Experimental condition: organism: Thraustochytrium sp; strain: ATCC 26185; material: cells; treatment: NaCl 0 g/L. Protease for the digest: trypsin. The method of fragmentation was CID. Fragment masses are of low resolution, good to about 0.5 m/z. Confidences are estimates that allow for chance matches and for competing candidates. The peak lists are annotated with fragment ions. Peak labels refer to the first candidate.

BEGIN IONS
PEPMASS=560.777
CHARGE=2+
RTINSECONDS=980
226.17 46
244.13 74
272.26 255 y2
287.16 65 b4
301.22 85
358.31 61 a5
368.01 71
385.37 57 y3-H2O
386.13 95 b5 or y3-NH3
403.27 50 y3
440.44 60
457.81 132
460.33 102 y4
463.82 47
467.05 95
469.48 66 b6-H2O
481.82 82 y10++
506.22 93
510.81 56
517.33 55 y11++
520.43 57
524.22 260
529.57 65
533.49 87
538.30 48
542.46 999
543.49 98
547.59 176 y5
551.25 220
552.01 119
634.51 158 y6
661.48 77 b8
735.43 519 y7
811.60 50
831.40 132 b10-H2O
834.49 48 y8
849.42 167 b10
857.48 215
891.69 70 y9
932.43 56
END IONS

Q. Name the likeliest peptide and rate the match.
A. SAAGVTSSGMPR
P(correct): 0.99
Alternative assignments: none close

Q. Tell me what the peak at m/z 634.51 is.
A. That peak, m/z 634.51, is y6: the last 6 residues (SSGMPR), charge 1+.